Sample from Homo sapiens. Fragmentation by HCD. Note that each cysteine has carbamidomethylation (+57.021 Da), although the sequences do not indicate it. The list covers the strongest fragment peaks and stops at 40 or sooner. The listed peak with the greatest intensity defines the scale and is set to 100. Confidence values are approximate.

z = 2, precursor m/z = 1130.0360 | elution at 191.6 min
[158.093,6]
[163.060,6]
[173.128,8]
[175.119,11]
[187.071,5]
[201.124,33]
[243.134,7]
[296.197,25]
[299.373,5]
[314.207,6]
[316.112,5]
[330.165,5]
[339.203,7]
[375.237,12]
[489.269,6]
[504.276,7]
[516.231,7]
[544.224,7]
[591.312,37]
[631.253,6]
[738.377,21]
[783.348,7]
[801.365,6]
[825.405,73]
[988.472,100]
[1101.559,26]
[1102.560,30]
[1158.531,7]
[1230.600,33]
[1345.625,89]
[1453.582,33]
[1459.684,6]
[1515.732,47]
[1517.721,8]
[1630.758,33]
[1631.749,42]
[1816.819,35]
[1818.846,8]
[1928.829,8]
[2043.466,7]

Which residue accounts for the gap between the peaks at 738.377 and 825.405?
gap=87.028; residue=serine (S); residue mass=87.032

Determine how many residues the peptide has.
It has 20 residues.

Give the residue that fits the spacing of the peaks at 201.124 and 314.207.
The two peaks differ by 113.083; this matches leucine or isoleucine (L/I), residue mass 113.084.

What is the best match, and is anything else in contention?
#1 ISLEGEDGLDEIYSFSESLR	very strong, 99%

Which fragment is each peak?
158.093 y1-NH3
173.128 a2
175.119 y1
187.071 int(EG)
201.124 b2
243.134 int(LE)
296.197 b3-H2O
314.207 b3
316.112 int(EGE)
330.165 int(SLE)
375.237 y3
504.276 y4
591.312 y5
738.377 y6
783.348 b8-H2O
801.365 b8
825.405 y7
988.472 y8
1101.559 y9
1102.560 y9 M+1
1230.600 y10
1345.625 y11
1515.732 y13
1630.758 y14
1631.749 y14 M+1
1816.819 y16
1928.829 y17-NH3

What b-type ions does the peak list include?
b2, b3 and b8.

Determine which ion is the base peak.
It is y8 at m/z 988.472: the last 8 residues (YSFSESLR), charge 1+.